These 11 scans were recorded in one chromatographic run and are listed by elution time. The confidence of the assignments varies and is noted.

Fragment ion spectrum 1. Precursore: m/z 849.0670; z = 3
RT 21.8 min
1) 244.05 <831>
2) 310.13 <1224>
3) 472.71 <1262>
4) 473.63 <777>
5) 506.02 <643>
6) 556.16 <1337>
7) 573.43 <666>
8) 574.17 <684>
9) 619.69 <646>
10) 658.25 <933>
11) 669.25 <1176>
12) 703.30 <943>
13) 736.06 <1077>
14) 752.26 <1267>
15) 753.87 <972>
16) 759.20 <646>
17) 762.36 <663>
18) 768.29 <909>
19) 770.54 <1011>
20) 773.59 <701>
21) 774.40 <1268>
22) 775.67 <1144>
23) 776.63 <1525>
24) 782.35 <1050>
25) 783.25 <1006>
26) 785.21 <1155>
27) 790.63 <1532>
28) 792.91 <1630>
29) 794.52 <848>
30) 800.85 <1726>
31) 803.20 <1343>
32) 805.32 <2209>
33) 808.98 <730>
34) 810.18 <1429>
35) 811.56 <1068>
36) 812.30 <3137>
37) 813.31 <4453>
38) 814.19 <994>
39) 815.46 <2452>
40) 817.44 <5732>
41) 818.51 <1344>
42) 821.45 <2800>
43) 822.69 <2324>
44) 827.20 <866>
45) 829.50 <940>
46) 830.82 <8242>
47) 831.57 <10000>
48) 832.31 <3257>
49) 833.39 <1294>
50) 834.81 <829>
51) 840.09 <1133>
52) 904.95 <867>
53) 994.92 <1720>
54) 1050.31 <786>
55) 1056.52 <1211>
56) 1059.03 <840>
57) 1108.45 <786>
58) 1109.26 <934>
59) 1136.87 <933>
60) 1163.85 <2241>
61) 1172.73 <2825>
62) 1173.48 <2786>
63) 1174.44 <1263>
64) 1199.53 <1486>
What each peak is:
| m/z | ion |
|---|---|
| 815.46 | y7 |
| 472.71 | y8++ +E |
| 736.06 | y13++ |
| 1108.45 | y19++ |
| 1172.73 | y20++ +E |
| 782.35 | y20+++ |
| 1199.53 | b21++ |
| 573.43 | y5-NH3 |
| 1056.52 | b9-H2O |
| 669.25 | b6-H2O or y6-H2O |
| 800.85 | b14++ or y14++ |
Rank 1: TVEVEEEEEPKEGDEKPEGEKK selected as M+1 (55%)

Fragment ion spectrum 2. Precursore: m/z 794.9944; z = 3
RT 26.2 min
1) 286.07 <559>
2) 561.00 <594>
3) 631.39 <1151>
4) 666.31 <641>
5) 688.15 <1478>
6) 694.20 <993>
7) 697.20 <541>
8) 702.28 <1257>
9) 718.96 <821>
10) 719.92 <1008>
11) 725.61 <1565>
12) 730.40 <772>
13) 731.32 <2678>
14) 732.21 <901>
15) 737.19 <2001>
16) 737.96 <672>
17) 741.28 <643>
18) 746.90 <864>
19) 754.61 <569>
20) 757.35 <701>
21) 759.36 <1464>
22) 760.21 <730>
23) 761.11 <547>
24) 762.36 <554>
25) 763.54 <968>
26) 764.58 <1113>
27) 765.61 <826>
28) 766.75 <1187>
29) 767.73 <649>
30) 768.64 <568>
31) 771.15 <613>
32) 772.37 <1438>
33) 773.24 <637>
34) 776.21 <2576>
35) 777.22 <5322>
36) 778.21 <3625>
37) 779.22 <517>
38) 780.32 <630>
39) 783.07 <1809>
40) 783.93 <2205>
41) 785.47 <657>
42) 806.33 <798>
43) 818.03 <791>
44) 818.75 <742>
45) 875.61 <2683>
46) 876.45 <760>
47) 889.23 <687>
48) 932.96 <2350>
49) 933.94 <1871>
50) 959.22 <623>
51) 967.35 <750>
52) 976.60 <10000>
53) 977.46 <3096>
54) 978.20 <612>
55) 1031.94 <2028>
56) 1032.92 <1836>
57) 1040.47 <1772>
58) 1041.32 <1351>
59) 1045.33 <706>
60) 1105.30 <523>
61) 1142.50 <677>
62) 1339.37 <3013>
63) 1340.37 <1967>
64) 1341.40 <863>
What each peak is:
| m/z | ion |
|---|---|
| 772.37 | y7 |
| 631.39 | y11++ |
| 818.03 | y14++ +C[Carbamidomethyl]NV |
| 875.61 | y15++ +D |
| 932.96 | y16++ +D |
| 1040.47 | y18++ +QS |
| 694.20 | y18+++ |
| 737.19 | y19+++ +E |
| 806.33 | b14++ |
| 731.32 | b7-H2O or y19-H2O+++ |
| 976.60 | y17++ or b17++ |
| 773.24 | y7 13C |
Rank 1: SSEQSDDC[Carbamidomethyl]NVEEC[Carbamidomethyl]APDKEVGK (90%)

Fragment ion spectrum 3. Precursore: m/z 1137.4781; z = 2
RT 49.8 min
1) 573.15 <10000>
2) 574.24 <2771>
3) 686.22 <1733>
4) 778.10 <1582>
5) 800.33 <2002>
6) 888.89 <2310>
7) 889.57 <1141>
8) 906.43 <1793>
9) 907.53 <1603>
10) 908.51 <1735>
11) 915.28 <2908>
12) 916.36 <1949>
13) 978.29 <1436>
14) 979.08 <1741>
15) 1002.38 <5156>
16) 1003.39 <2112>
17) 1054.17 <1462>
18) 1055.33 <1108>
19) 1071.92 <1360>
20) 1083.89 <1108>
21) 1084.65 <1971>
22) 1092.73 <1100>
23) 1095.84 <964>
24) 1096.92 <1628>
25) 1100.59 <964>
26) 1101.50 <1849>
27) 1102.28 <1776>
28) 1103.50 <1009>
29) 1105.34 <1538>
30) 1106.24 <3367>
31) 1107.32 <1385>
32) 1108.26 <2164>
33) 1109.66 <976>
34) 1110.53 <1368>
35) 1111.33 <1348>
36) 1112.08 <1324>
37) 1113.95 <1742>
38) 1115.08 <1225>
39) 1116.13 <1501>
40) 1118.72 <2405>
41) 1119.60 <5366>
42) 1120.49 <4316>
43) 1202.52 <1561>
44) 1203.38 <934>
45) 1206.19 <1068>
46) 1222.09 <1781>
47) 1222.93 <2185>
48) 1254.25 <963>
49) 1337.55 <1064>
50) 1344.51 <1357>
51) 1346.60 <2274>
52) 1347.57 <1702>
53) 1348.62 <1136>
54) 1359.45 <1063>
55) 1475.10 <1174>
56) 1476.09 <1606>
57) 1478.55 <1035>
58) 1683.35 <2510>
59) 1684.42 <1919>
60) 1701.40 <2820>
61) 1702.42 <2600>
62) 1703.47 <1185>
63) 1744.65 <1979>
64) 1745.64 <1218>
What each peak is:
| m/z | ion |
|---|---|
| 573.15 | y5 |
| 686.22 | y6 +I |
| 800.33 | y7 +N |
| 915.28 | y8 +N[Deamidated] |
| 1002.38 | y9 +S |
| 1202.52 | y11 +SI |
| 1478.55 | y13 +M[Oxidation]E |
| 1359.45 | b11 |
| 1701.40 | b14 +N[Deamidated]NI |
| 778.10 | b6-H2O |
| 1054.17 | b8-H2O |
| 1254.25 | b10-H2O |
| 574.24 | y5 13C |
| 916.36 | y8 13C |
| 1003.39 | y9 13C |
| 1055.33 | b8-H2O 13C |
| 1203.38 | y11 13C |
| 1702.42 | b14 13C |
Rank 1: EC[Carbamidomethyl]QC[Carbamidomethyl]FAM[Oxidation]ESISN[Deamidated]NIPSVDR (80%) or EC[Carbamidomethyl]QC[Carbamidomethyl]FAM[Oxidation]ESISNN[Deamidated]IPSVDR (10%)
Localization is not certain.

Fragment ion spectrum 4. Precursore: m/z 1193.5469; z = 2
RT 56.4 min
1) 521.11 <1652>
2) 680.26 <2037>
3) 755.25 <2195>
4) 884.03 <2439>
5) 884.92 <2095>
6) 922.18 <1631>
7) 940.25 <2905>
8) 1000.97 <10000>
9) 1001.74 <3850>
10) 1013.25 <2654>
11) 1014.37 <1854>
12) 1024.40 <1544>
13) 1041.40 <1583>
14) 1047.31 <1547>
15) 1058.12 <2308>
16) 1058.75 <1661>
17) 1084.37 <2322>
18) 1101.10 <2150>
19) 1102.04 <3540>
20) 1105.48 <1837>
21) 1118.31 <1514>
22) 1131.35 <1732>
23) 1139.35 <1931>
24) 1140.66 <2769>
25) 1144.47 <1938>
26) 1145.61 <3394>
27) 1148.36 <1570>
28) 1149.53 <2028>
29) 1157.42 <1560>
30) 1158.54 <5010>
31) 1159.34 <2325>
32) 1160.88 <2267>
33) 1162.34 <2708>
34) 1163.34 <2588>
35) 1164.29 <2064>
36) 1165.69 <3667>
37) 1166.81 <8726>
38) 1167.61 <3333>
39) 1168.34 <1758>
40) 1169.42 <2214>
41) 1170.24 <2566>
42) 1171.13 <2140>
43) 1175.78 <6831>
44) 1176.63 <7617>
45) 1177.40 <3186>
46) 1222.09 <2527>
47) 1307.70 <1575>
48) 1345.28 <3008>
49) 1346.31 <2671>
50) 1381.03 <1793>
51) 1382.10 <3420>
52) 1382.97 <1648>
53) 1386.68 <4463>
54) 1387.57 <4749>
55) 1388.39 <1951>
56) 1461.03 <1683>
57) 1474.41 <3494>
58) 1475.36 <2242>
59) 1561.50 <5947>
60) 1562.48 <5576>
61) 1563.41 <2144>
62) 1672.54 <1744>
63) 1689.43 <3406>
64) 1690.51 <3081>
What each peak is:
| m/z | ion |
|---|---|
| 521.11 | y4 |
| 755.25 | y6 +AY |
| 1013.25 | y8 +EE |
| 1084.37 | y9 +A |
| 1345.28 | y11 +C[Carbamidomethyl]T |
| 1474.41 | y12 +E |
| 1561.50 | y13 +S |
| 1689.43 | y14 +Q |
| 1000.97 | y17++ +PTL |
| 1041.40 | b10 |
| 1168.34 | y10-NH3 |
| 1672.54 | y14-NH3 |
| 680.26 | b7-NH3 |
| 1024.40 | b10-NH3 |
| 1014.37 | y8 13C |
| 1346.31 | y11 13C |
| 1475.36 | y12 13C |
| 1562.48 | y13 13C |
| 1690.51 | y14 13C |
Rank 1: ALSNPTLQSEC[Carbamidomethyl]TAEEAYTWSK (99%)

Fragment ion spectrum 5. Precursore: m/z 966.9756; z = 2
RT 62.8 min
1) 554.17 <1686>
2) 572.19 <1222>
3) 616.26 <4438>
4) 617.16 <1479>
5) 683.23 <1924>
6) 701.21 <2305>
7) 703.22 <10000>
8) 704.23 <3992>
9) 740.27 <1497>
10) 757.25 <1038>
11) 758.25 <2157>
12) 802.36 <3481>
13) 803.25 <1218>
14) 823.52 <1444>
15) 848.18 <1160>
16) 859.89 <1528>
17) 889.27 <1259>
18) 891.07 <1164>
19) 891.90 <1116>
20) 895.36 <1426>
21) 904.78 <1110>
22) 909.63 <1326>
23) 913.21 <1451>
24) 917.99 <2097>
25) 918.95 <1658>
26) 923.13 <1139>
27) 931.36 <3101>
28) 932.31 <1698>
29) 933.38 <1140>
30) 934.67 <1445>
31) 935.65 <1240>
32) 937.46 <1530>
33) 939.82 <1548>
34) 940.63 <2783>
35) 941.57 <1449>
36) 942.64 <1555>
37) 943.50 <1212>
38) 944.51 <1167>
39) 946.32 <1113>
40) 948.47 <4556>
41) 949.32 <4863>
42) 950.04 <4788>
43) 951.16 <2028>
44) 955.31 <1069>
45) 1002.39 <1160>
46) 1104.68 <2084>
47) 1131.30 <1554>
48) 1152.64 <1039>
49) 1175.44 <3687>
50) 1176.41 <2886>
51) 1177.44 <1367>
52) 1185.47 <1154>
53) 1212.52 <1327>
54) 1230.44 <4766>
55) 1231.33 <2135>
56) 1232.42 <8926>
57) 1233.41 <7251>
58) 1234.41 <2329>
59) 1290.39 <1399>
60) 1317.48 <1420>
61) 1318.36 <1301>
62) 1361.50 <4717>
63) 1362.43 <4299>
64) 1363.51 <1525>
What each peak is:
| m/z | ion |
|---|---|
| 616.26 | y6 |
| 703.22 | y7 +S |
| 802.36 | y8 +V |
| 931.36 | y9 +E |
| 1175.44 | y11 +PF |
| 1232.42 | y12 +G |
| 1361.50 | y13 +E |
| 859.89 | y16++ +DEI |
| 572.19 | b5 |
| 701.21 | b6 +E |
| 758.25 | b7 +G |
| 1002.39 | b9 +PF |
| 1131.30 | b10 +E |
| 1230.44 | b11 +V |
| 1317.48 | b12 +S |
| 554.17 | b5-H2O |
| 683.23 | b6-H2O |
| 740.27 | b7-H2O |
| 1212.52 | b11-H2O |
| 617.16 | y6 13C |
| 704.23 | y7 13C |
| 803.25 | y8 13C |
| 932.31 | y9 13C |
| 1176.41 | y11 13C |
| 1231.33 | b11 13C |
| 1233.41 | y12 13C |
| 1318.36 | b12 13C |
| 1362.43 | y13 13C |
Rank 1: TLDEIEGPFEVSPDGTVK (90%)

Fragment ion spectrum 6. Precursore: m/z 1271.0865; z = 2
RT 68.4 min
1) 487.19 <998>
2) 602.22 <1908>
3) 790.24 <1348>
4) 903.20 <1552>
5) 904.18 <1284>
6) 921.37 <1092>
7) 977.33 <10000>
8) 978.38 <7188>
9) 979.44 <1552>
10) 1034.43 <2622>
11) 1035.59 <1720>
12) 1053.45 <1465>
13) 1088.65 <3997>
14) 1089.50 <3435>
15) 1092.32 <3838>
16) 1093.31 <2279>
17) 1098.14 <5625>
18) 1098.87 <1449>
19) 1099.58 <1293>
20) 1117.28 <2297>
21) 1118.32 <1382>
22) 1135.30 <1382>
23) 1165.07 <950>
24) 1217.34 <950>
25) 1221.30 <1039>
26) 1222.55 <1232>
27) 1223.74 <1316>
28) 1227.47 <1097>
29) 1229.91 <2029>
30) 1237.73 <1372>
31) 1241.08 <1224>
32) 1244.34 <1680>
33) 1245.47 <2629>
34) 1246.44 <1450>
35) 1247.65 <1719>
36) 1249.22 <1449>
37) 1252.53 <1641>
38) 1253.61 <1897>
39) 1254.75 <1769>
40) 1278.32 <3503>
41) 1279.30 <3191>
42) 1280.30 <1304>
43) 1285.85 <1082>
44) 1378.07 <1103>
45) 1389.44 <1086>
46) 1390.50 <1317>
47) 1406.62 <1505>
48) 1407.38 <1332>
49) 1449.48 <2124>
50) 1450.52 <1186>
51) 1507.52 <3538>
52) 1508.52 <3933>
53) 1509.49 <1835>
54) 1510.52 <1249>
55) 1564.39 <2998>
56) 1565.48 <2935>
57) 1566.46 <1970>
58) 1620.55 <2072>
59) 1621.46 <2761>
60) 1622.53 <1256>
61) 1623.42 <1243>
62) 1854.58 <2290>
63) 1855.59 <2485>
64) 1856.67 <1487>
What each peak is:
| m/z | ion |
|---|---|
| 487.19 | y4 |
| 602.22 | y5 +D |
| 977.33 | y8 +PYD |
| 1092.32 | y9 +D |
| 1221.30 | y10 +E |
| 1278.32 | y11 +G |
| 1406.62 | y12 +Q |
| 1507.52 | y13 +T |
| 1620.55 | y14 +L |
| 1854.58 | y16 +SF |
| 921.37 | b8 |
| 1034.43 | b9 +L |
| 1135.30 | b10 +T |
| 1449.48 | b13 +QGE |
| 1564.39 | b14 +D |
| 1389.44 | y12-NH3 |
| 903.20 | b8-H2O |
| 1117.28 | b10-H2O |
| 1245.47 | b11-H2O |
| 978.38 | y8 13C |
| 1035.59 | b9 13C |
| 1093.31 | y9 13C |
| 1118.32 | b10-H2O 13C |
| 1279.30 | y11 13C |
| 1450.52 | b13 13C |
| 1508.52 | y13 13C |
| 1565.48 | b14 13C |
| 1855.59 | y16 13C |
Rank 1: ISEDEISFLTQGEDPYDDNVVR (85%)

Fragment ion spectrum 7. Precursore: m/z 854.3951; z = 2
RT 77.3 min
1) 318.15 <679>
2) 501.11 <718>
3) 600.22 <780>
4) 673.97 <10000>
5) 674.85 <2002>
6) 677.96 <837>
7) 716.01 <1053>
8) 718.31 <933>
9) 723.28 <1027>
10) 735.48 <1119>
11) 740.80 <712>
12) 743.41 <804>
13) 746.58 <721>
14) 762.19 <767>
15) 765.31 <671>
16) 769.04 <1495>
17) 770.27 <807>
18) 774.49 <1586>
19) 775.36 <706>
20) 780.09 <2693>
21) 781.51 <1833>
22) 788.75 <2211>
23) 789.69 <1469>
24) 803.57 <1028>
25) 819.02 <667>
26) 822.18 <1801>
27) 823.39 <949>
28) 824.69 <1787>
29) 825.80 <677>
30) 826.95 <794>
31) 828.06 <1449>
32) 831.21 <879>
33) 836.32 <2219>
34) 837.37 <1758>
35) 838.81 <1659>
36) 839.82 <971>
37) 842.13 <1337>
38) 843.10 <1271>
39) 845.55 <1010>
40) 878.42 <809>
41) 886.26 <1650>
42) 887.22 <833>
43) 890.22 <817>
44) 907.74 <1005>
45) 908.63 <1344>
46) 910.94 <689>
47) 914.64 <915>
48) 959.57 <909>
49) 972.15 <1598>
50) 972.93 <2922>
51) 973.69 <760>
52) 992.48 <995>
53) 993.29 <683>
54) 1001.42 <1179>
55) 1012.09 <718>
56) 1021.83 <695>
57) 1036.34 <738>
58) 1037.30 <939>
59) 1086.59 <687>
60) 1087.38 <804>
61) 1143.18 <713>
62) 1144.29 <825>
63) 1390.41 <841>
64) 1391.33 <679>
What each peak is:
| m/z | ion |
|---|---|
| 318.15 | y2 +WL |
| 677.96 | y5 +LSC[Carbamidomethyl] |
| 765.31 | y6 +S |
| 822.18 | y7 +G |
| 992.48 | y9 +GL |
| 746.58 | y13++ |
| 716.01 | b6 |
| 886.26 | b8 +GL |
| 1143.18 | b11 +GSL |
| 1390.41 | b13 +SC[Carbamidomethyl] |
| 845.55 | prec-H2O++ |
| 887.22 | b8 13C |
| 993.29 | y9 13C |
| 1391.33 | b13 13C |
Rank 1: SQFHTN[Deamidated]GLGSLSC[Carbamidomethyl]WL (60%) or SQ[Deamidated]FHTNGLGSLSC[Carbamidomethyl]WL (25%)
Localization is not certain.

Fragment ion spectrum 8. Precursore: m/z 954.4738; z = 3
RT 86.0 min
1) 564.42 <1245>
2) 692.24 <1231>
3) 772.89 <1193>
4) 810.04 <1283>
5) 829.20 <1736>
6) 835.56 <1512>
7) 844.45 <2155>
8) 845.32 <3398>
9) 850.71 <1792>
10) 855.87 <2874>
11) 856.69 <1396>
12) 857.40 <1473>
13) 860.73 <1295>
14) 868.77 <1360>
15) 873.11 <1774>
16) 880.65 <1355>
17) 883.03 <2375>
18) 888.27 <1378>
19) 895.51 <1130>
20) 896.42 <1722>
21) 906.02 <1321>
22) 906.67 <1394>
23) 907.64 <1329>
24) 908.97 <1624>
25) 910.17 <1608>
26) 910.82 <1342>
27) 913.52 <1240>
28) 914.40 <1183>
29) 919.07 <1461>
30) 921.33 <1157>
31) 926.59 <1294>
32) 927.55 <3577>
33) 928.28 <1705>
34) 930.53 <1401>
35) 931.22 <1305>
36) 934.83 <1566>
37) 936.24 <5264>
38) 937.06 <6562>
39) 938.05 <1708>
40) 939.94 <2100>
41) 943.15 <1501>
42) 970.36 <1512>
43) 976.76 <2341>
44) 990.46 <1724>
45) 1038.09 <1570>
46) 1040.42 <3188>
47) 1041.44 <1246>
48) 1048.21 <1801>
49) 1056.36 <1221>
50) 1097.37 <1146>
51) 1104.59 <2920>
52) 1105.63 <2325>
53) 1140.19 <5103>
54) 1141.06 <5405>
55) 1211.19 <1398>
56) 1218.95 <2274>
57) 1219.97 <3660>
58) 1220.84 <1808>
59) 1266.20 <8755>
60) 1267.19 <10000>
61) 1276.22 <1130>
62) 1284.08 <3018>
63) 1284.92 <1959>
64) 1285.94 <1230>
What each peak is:
| m/z | ion |
|---|---|
| 829.20 | y15++ |
| 910.82 | y16++ +Y |
| 1040.42 | y18++ +QM |
| 1104.59 | y19++ +E |
| 1140.19 | y20++ +A |
| 896.42 | b15++ |
| 1284.08 | y23++ or b23-H2O++ |
Rank 1: FFEGTAEQMYQSLC[Carbamidomethyl]VTLGSLPKPTR selected as M+1 (75%)

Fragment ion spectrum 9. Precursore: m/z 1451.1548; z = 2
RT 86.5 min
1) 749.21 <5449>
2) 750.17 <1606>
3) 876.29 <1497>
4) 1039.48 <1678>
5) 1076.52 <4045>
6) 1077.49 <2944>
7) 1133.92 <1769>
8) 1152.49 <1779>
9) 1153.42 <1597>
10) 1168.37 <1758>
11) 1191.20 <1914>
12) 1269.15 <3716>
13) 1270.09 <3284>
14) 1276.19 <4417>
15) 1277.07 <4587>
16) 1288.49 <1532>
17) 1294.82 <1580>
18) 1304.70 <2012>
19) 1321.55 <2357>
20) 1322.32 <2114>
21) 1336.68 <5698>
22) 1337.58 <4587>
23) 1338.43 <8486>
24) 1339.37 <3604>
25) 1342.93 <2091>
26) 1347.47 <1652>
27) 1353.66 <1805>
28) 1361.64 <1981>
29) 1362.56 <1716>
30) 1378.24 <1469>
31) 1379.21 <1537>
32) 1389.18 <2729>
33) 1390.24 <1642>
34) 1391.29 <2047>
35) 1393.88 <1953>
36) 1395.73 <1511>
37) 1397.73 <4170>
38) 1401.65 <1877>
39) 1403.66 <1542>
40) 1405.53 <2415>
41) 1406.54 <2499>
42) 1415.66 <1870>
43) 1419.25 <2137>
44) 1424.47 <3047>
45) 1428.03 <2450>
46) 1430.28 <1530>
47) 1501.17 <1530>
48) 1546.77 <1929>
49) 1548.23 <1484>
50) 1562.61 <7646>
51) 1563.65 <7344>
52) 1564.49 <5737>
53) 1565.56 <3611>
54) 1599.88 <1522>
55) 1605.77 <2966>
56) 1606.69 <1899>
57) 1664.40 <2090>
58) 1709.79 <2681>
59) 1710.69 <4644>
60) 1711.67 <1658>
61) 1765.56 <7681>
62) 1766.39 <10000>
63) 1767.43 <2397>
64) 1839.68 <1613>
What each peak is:
| m/z | ion |
|---|---|
| 876.29 | y8 |
| 1039.48 | y9 +Y |
| 1168.37 | y10 +E |
| 1336.68 | y12 +PA |
| 1562.61 | y14 +PE |
| 1709.79 | y15 +F |
| 1133.92 | y20++ |
| 749.21 | b6 |
| 1338.43 | b11 |
| 1076.52 | y19++ or b9 |
| 750.17 | b6 13C |
| 1337.58 | y12 13C |
| 1339.37 | b11 13C |
| 1563.65 | y14 13C |
Rank 1: WANVYDPDDDFPEPAEYTDMIGVLK selected as M+1 (90%)

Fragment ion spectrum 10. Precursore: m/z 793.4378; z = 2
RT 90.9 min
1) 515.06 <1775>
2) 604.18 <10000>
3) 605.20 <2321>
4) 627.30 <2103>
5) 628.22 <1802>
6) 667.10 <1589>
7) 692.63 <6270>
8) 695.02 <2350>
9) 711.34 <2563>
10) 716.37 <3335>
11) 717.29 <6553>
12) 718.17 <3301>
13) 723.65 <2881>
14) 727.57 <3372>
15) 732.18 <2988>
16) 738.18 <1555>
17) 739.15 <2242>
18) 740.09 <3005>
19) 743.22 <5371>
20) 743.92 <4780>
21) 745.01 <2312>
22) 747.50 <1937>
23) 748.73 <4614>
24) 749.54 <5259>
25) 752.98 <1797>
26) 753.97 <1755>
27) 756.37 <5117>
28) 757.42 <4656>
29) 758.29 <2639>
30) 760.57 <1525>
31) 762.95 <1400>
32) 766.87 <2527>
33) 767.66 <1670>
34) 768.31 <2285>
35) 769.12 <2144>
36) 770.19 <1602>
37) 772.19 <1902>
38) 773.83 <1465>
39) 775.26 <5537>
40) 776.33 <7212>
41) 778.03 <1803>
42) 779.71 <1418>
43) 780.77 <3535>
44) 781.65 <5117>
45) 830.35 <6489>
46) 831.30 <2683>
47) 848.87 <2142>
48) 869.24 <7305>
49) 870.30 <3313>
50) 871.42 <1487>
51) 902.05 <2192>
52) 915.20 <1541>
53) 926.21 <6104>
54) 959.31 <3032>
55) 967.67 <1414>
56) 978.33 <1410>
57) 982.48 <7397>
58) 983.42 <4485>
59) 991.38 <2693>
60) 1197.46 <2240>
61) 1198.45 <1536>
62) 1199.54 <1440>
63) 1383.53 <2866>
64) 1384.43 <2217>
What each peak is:
| m/z | ion |
|---|---|
| 604.18 | y7 |
| 717.29 | y8 +I |
| 830.35 | y9 +I |
| 959.31 | y10 +E |
| 627.30 | b6 |
| 756.37 | b7 +E |
| 982.48 | b9 +II |
| 1197.46 | b12 +SGA |
| 1383.53 | b14 +N[Deamidated]A |
| 605.20 | y7 13C |
| 718.17 | y8 13C |
| 831.30 | y9 13C |
| 983.42 | b9 13C |
| 1198.45 | b12 13C |
| 1384.43 | b14 13C |
Rank 1: ITGEILEIISGAN[Deamidated]ALA (80%)

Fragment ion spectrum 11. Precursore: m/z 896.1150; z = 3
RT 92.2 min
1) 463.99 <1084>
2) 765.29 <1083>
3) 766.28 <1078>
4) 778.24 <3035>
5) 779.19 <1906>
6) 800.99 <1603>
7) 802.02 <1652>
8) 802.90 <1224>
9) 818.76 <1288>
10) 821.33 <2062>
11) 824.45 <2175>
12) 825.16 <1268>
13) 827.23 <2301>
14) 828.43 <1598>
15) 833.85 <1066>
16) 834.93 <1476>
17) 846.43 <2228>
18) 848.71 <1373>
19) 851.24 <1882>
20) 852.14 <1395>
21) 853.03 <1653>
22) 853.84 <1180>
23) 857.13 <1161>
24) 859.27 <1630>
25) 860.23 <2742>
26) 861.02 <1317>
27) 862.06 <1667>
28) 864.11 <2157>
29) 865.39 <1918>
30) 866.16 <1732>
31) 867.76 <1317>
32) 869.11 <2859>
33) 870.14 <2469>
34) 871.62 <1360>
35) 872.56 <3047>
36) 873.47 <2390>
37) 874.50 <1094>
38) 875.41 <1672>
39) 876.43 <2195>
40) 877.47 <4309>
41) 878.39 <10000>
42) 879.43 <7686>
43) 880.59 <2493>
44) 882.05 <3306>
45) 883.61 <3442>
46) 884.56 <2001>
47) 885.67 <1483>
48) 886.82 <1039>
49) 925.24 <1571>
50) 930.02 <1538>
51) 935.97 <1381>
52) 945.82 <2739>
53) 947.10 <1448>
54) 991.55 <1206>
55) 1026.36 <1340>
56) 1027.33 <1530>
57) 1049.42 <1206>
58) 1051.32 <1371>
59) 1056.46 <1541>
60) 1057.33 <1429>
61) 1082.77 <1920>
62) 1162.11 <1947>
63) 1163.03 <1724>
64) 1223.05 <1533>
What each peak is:
| m/z | ion |
|---|---|
| 778.24 | y7 |
| 925.24 | y8 +F |
| 1026.36 | y9 +T |
| 930.02 | y17++ |
| 1162.11 | b22++ |
| 877.47 | y16-H2O++ |
| 765.29 | y14++ or b15++ |
| 779.19 | y7 13C |
Rank 1: LGDSDLLISEITLGTMTFGEQTSEK selected as M+1 (60%)

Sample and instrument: The digestion used trypsin. Fragmentation was carried out by CID. Fragments were measured at unit resolution, so match them within 0.5 m/z.